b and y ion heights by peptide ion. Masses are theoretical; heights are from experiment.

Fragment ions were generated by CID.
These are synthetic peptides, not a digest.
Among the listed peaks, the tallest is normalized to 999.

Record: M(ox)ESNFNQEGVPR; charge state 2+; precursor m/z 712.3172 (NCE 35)
• 272.172 → 999 "y_2"
• 277.085 → 102 "b_2"
• 343.185 → 6 "y_6(2+)"
• 364.117 → 66 "b_3"
• 371.240 → 80 "y_3"
• 400.206 → 10 "y_7(2+)"
• 428.262 → 336 "y_4"
• 478.160 → 74 "b_4"
• 557.304 → 268 "y_5"
• 574.278 → 78 "y_10(2+)"
• 625.229 → 231 "b_5"
• 638.799 → 39 "y_11(2+)"
• 685.363 → 167 "y_6"
• 739.272 → 42 "b_6"
• 799.406 → 350 "y_7"
• 867.330 → 79 "b_7"
• 946.474 → 280 "y_8"
• 996.373 → 126 "b_8"
• 1053.394 → 89 "b_9"
• 1060.517 → 248 "y_9"
• 1147.549 → 413 "y_10"
• 1152.463 → 870 "b_10"
• 1249.515 → 23 "b_11"
• 1276.592 → 26 "y_11"

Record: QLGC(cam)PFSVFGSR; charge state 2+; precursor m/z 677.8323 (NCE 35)
• 242.150 → 40 "b_2"
• 262.151 → 9 "y_2"
• 299.171 → 151 "b_3"
• 319.172 → 76 "y_3"
• 326.674 → 1 "y_6(2+)"
• 400.208 → 2 "y_7(2+)"
• 448.735 → 82 "y_8(2+)"
• 459.202 → 93 "b_4"
• 466.241 → 262 "y_4"
• 528.750 → 38 "y_9(2+)"
• 556.255 → 5 "b_5"
• 557.261 → 20 "y_10(2+)"
• 565.309 → 86 "y_5"
• 613.803 → 12 "y_11(2+)"
• 652.341 → 223 "y_6"
• 703.323 → 34 "b_6"
• 790.355 → 8 "b_7"
• 799.410 → 25 "y_7"
• 889.424 → 29 "b_8"
• 896.462 → 999 "y_8"
• 1036.492 → 13 "b_9"
• 1056.493 → 37 "y_9"
• 1093.514 → 4 "b_10"
• 1113.515 → 199 "y_10"
• 1180.546 → 9 "b_11"
• 1226.599 → 8 "y_11"

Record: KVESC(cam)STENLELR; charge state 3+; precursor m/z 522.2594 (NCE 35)
• 175.119 → 230 "y_1"
• 179.110 → 4 "b_3(2+)"
• 209.126 → 19 "y_3(2+)"
• 228.171 → 36 "b_2"
• 265.668 → 72 "y_4(2+)"
• 288.203 → 364 "y_2"
• 302.642 → 34 "b_5(2+)"
• 322.690 → 184 "y_5(2+)"
• 346.158 → 127 "b_6(2+)"
• 357.213 → 249 "b_3"
• 396.681 → 126 "b_7(2+)"
• 417.246 → 999 "y_3"
• 437.735 → 150 "y_7(2+)"
• 444.245 → 92 "b_4"
• 461.203 → 493 "b_8(2+)"
• 481.251 → 101 "y_8(2+)"
• 518.224 → 3 "b_9(2+)"
• 530.330 → 270 "y_4"
• 561.266 → 89 "y_9(2+)"
• 574.766 → 835 "b_10(2+)"
• 604.276 → 329 "b_5"
• 604.782 → 329 "y_10(2+)"
• 639.288 → 225 "b_11(2+)"
• 644.373 → 919 "y_5"
• 669.304 → 248 "y_11(2+)"
• 691.308 → 216 "b_6"
• 695.830 → 397 "b_12(2+)"
• 718.838 → 104 "y_12(2+)"
• 773.415 → 252 "y_6"
• 792.356 → 160 "b_7"
• 874.463 → 74 "y_7"
• 921.398 → 123 "b_8"
• 961.495 → 26 "y_8"
• 1035.441 → 28 "b_9"
• 1277.568 → 3 "b_11"

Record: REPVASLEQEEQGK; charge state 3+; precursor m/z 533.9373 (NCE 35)
• 166.600 → 1 "y_3(2+)"
• 204.134 → 223 "y_2"
• 231.121 → 11 "y_4(2+)"
• 277.158 → 15 "b_5(2+)"
• 286.151 → 32 "b_2"
• 295.643 → 4 "y_5(2+)"
• 320.674 → 51 "b_6(2+)"
• 332.193 → 133 "y_3"
• 359.672 → 124 "y_6(2+)"
• 377.216 → 206 "b_7(2+)"
• 383.204 → 18 "b_3"
• 424.193 → 177 "y_7(2+)"
• 441.738 → 999 "b_8(2+)"
• 461.235 → 356 "y_4"
• 480.735 → 91 "y_8(2+)"
• 482.272 → 128 "b_4"
• 505.767 → 453 "b_9(2+)"
• 524.251 → 321 "y_9(2+)"
• 553.309 → 195 "b_5"
• 559.770 → 30 "y_10(2+)"
• 570.288 → 398 "b_10(2+)"
• 590.278 → 371 "y_5"
• 609.304 → 16 "y_11(2+)"
• 634.810 → 404 "b_11(2+)"
• 640.341 → 301 "b_6"
• 657.830 → 28 "y_12(2+)"
• 698.839 → 985 "b_12(2+)"
• 718.337 → 592 "y_6"
• 722.352 → 6 "y_13(2+)"
• 727.350 → 324 "b_13(2+)"
• 753.425 → 262 "b_7"
• 847.379 → 318 "y_7"
• 882.468 → 108 "b_8"
• 960.463 → 14 "y_8"
• 1010.527 → 11 "b_9"
• 1047.495 → 14 "y_9"
• 1118.532 → 4 "y_10"
• 1268.612 → 1 "b_11"

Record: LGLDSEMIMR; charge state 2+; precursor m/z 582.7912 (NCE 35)
• 171.113 → 31 "b_2"
• 175.119 → 140 "y_1"
• 284.197 → 144 "b_3"
• 306.159 → 330 "y_2"
• 340.167 → 30 "y_5(2+)"
• 383.683 → 41 "y_6(2+)"
• 399.224 → 445 "b_4"
• 419.243 → 256 "y_3"
• 441.196 → 37 "y_7(2+)"
• 486.256 → 118 "b_5"
• 497.738 → 450 "y_8(2+)"
• 526.249 → 207 "y_9(2+)"
• 550.284 → 629 "y_4"
• 615.298 → 130 "b_6"
• 679.327 → 351 "y_5"
• 746.339 → 158 "b_7"
• 766.359 → 833 "y_6"
• 859.423 → 196 "b_8"
• 881.386 → 999 "y_7"
• 990.463 → 186 "b_9"
• 994.470 → 236 "y_8"
• 1051.491 → 267 "y_9"

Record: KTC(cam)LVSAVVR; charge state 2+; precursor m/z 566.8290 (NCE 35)
• 175.119 → 54 "y_1"
• 230.150 → 77 "b_2"
• 266.166 → 21 "y_5(2+)"
• 274.187 → 106 "y_2"
• 315.700 → 19 "y_6(2+)"
• 345.186 → 29 "b_6(2+)"
• 372.242 → 76 "y_7(2+)"
• 373.256 → 121 "y_3"
• 390.181 → 60 "b_3"
• 430.239 → 49 "b_8(2+)"
• 444.293 → 174 "y_4"
• 452.258 → 163 "y_8(2+)"
• 502.781 → 123 "y_9(2+)"
• 503.265 → 203 "b_4"
• 531.325 → 808 "y_5"
• 602.333 → 157 "b_5"
• 630.393 → 507 "y_6"
• 689.365 → 55 "b_6"
• 743.477 → 440 "y_7"
• 760.402 → 58 "b_7"
• 859.471 → 114 "b_8"
• 903.508 → 737 "y_8"
• 958.539 → 142 "b_9"
• 1004.556 → 999 "y_9"

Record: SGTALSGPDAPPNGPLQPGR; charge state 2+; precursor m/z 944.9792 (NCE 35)
• 317.146 → 4 "b_4"
• 329.193 → 229 "y_3"
• 430.230 → 30 "b_5"
• 457.252 → 39 "y_4"
• 516.783 → 45 "y_10(2+)"
• 517.262 → 45 "b_6"
• 552.301 → 11 "y_11(2+)"
• 570.336 → 10 "y_5"
• 574.283 → 27 "b_7"
• 609.815 → 6 "y_12(2+)"
• 658.341 → 9 "y_13(2+)"
• 667.389 → 49 "y_6"
• 671.336 → 6 "b_8"
• 686.852 → 36 "y_14(2+)"
• 724.410 → 91 "y_7"
• 730.368 → 54 "y_15(2+)"
• 786.363 → 119 "b_9"
• 786.910 → 119 "y_16(2+)"
• 822.429 → 49 "y_17(2+)"
• 838.453 → 24 "y_8"
• 857.400 → 333 "b_10"
• 872.952 → 21 "y_18(2+)"
• 901.463 → 25 "y_19(2+)"
• 935.506 → 234 "y_9"
• 954.453 → 7 "b_11"
• 1032.558 → 999 "y_10"
• 1051.505 → 2 "b_12"
• 1103.596 → 144 "y_11"
• 1165.548 → 51 "b_13"
• 1218.623 → 20 "y_12"
• 1222.570 → 34 "b_14"
• 1315.675 → 205 "y_13"
• 1319.623 → 3 "b_15"
• 1372.697 → 154 "y_14"
• 1432.707 → 39 "b_16"
• 1459.729 → 125 "y_15"
• 1560.765 → 302 "b_17"
• 1572.813 → 11 "y_16"
• 1714.839 → 9 "b_19"

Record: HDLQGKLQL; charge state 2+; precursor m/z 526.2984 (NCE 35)
• 251.173 → 19 "y_4(2+)"
• 253.093 → 579 "b_2"
• 260.160 → 104 "y_2"
• 276.132 → 15 "b_5(2+)"
• 340.180 → 18 "b_6(2+)"
• 366.177 → 127 "b_3"
• 373.245 → 91 "y_3"
• 396.722 → 261 "b_7(2+)"
• 400.255 → 8 "y_7(2+)"
• 460.751 → 999 "b_8(2+)"
• 494.236 → 390 "b_4"
• 501.340 → 66 "y_4"
• 551.257 → 119 "b_5"
• 558.361 → 209 "y_5"
• 679.352 → 280 "b_6"
• 686.420 → 114 "y_6"
• 792.436 → 204 "b_7"
• 799.504 → 469 "y_7"
• 914.531 → 214 "y_8"
• 920.495 → 43 "b_8"

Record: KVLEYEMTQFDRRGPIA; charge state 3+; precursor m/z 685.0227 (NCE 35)
• 228.171 → 9 "b_2"
• 257.161 → 1 "y_5(2+)"
• 317.184 → 1 "b_5(2+)"
• 335.211 → 79 "y_6(2+)"
• 341.255 → 7 "b_3"
• 357.213 → 2 "y_4"
• 392.725 → 5 "y_7(2+)"
• 447.225 → 2 "b_7(2+)"
• 466.259 → 11 "y_8(2+)"
• 470.297 → 7 "b_4"
• 513.314 → 9 "y_5"
• 530.288 → 5 "y_9(2+)"
• 580.812 → 12 "y_10(2+)"
• 633.361 → 19 "b_5"
• 646.332 → 62 "y_11(2+)"
• 669.415 → 55 "y_6"
• 692.826 → 1 "b_11(2+)"
• 710.854 → 38 "y_12(2+)"
• 762.403 → 7 "b_6"
• 770.877 → 4 "b_12(2+)"
• 784.442 → 8 "y_7"
• 792.385 → 211 "y_13(2+)"
• 856.907 → 177 "y_14(2+)"
• 877.438 → 9 "b_14(2+)"
• 893.444 → 2 "b_7"
• 913.449 → 999 "y_15(2+)"
• 925.965 → 6 "b_15(2+)"
• 962.983 → 629 "y_16(2+)"
• 994.491 → 5 "b_8"
• 1059.569 → 1 "y_9"
• 1122.550 → 5 "b_9"
• 1269.618 → 1 "b_10"
• 1384.645 → 27 "b_11"